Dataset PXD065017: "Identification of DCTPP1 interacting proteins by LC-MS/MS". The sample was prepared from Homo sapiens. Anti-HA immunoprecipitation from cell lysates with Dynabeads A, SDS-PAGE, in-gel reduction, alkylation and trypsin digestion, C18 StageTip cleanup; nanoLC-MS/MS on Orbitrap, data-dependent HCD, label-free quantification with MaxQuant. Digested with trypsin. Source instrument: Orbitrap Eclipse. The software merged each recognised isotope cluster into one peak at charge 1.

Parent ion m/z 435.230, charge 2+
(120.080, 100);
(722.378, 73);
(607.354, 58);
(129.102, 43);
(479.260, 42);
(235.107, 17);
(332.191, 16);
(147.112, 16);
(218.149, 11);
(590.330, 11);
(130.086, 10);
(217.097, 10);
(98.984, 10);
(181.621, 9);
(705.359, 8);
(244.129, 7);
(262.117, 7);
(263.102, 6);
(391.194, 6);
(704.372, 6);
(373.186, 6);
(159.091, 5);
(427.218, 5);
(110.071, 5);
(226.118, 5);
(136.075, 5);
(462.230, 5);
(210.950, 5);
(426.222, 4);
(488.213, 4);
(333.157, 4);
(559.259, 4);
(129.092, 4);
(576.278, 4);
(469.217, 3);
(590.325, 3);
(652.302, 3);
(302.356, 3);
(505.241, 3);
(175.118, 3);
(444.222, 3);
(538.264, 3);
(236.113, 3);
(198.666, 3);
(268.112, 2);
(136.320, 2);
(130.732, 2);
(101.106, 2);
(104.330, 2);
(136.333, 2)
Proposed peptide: FDKFNAK
P(correct): 99%
Alternative assignments: none close
Modifications: none
Chemical formula: C41H60N10O11
Bond coverage: 6 of 6
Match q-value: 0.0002
Protein match: AMP deaminase 2 (AMPD2, Q01433)
Protein's organism: Homo sapiens
Precursor neutral mass: 868.445 Da
Labelled peaks: imm(K) at 101.106, imm(F) at 120.080, y1-H2O+ at 129.102, y1-NH3+ at 130.086, y1+ at 147.112, y2+ at 218.149, a2+ at 235.107, DK internal at 244.129, FN internal at 262.117, b2+ at 263.102, y3+ at 332.191, FNA internal at 333.157, b3-H2O+ at 373.186, b3+ at 391.194, prec-H2O++ at 426.222, y4-NH3+ at 462.230, y4+ at 479.260, DKFN internal at 505.241, b4+ at 538.264, y5-NH3+ at 590.330, y5+ at 607.354, b5+ at 652.302, y6-H2O+ at 704.372, y6-NH3+ at 705.359, y6+ at 722.378